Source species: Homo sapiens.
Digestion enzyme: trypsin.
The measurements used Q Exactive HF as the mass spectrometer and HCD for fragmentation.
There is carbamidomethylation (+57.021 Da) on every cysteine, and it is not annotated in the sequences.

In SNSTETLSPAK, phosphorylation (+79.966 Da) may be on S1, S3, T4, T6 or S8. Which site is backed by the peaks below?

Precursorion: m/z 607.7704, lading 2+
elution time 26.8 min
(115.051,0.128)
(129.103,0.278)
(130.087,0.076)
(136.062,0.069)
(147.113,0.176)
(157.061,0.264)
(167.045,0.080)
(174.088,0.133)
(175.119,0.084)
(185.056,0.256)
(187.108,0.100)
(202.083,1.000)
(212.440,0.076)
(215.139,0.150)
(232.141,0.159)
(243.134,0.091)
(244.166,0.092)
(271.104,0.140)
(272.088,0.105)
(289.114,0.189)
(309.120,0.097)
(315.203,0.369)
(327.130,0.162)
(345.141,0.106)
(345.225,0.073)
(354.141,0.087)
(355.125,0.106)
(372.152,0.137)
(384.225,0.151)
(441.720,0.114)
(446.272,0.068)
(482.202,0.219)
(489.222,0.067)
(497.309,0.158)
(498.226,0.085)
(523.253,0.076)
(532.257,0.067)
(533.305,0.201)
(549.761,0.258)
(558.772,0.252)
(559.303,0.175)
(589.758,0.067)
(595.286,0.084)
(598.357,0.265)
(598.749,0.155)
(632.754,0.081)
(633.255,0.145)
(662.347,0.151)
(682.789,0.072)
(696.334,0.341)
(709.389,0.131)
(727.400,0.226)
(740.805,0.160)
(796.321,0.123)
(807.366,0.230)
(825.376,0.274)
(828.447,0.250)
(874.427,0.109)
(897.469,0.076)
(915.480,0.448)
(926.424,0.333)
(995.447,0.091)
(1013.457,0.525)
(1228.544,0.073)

The site of modification is S8; the peptide is SNSTETLS(ph)PAK. Compatible with y4 at 482.202 and y5 at 595.286: S8. Not compatible: T6. The modification must be on S8, not on T4, to fit y4 at 482.202, y6 at 696.334 and y7 at 825.376. Putting the modification on S8 matches y6 at 696.334, y7 at 825.376 and y8 at 926.424; putting it on S3 does not.

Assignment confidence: 99%
Peaks accounted for: 202.083 [b2], 1013.457 [y9], 915.480 [y9-H3PO4], 315.203 [y3], 696.334 [y6], 926.424 [y8], 129.103 [y1-H2O], 825.376 [y7], 598.357 [y6-H3PO4], 185.056 [b2-NH3], 828.447 [y8-H3PO4], 807.366 [y7-H2O], 727.400 [y7-H3PO4], 482.202 [y4], 289.114 [b3], 147.113 [y1], 497.309 [y5-H3PO4], 384.225 [y4-H3PO4], 215.139 [internal TL], 271.104 [b3-H2O], 372.152 [b4-H2O], 174.088 [a2], 272.088 [b3-NH3], 995.447 [y9-H2O], 498.226 [y9-H2O 2+], 595.286 [y5], 130.087 [y1-NH3]